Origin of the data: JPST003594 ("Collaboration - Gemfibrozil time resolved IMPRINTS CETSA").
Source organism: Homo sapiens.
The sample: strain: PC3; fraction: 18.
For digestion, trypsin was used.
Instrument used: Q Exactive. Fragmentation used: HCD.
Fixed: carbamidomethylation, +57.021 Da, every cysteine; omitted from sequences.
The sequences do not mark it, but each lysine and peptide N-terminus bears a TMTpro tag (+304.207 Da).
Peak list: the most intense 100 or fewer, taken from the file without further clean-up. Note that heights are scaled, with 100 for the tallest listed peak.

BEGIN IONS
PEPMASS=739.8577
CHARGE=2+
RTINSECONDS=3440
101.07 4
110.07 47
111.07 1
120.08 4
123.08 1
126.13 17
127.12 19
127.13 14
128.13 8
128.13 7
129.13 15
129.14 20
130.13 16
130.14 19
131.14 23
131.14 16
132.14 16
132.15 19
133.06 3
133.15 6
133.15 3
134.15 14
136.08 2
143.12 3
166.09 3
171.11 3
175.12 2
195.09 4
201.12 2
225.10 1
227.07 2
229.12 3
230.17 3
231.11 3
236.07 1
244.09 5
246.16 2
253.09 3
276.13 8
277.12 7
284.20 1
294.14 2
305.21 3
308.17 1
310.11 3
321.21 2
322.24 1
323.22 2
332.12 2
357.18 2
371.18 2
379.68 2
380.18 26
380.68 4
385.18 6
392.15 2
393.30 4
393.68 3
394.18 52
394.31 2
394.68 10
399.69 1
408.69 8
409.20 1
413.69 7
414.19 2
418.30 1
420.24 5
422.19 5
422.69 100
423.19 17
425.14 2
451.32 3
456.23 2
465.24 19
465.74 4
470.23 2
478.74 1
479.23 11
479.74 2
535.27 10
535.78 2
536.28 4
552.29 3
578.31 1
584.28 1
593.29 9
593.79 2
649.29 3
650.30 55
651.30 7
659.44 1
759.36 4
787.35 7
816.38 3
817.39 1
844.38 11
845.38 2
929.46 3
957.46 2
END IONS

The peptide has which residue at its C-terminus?
Phenylalanine [F].

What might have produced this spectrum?
DDDHGILDQF
Match probability: 99%
Close rivals: -

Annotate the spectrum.
y1 (166.09); y2 (294.14); b1 (420.24); b2 (535.27); b3 (650.30); b4 (787.35); b5 (844.38); b5^2 (422.69); b6 (957.46); b6^2 (479.23); b8^2 (593.29); y2-H2O (276.13); y2-NH3 (277.12); y3-NH3 (392.15); b5-H2O^2 (413.69); b6-H2O^2 (470.23); b8-H2O^2 (584.28); a4 (759.36); a5 (816.38); a6 (929.46); internal GI-CO (143.12); internal GI (171.11); internal HG (195.09); internal LD-CO (201.12); internal DH-CO (225.10); internal LD (229.12); internal DQ (244.09); internal DH (253.09); internal GIL (284.20); internal HGI (308.17); internal DHG (310.11); internal LDQ (357.18); internal DDHG (425.14); imm(Q) (101.07); imm(H) (110.07); imm(F) (120.08); intact tag (305.21); reporter (126.13); reporter (127.12); reporter (127.13); reporter (128.13); reporter (128.13); reporter (129.13); reporter (129.14); reporter (130.13); reporter (130.14); reporter (131.14); reporter (131.14); reporter (132.14); reporter (132.15); reporter (133.15); reporter (133.15); reporter (134.15); imm(H) M+1 (111.07); b5-H2O^2 M+1 (414.19); b5^2 M+1 (423.19); b6^2 M+1 (479.74); b8^2 M+1 (593.79); b3 M+1 (651.30); a5 M+1 (817.39); b5 M+1 (845.38)